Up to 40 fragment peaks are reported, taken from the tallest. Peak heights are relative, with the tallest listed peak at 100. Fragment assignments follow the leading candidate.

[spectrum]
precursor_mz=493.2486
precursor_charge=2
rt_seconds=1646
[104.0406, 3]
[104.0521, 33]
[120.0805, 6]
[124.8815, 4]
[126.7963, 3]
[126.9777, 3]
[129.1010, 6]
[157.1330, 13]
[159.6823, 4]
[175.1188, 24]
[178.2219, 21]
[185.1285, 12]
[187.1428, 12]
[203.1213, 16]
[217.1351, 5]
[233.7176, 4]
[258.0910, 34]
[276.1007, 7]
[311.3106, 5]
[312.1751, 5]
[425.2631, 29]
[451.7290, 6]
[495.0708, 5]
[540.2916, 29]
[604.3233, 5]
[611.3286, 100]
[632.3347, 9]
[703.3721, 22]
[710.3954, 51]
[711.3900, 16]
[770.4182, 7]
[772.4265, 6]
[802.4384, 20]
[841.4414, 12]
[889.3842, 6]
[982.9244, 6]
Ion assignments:
ion	m/z
y1 +R	175.12
y2 +H	312.18
y3 +I	425.26
y4 +D	540.29
y5 +A	611.33
y6 +V	710.40
y7 +M	841.44
b3 +GSM	276.10
b3-H2O	258.09
immonium M	104.05
Candidate: GSMVADIHR (confident)
Calculated monoisotopic mass: 984.4811 Da
Matched intensity: 59%
Cleavages seen: 7 of 8
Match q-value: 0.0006
Measured neutral mass: 984.483 Da
Cleavage: one end was not made by the enzyme
Stretches of unproven order: G1-S2

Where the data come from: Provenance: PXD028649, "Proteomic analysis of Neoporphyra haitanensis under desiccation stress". The biological material was derived from Pyropia haitanensis. The protein sample was treated with trypsin for digestion. The instrument was Orbitrap Fusion Lumos, and the fragmentation method was HCD.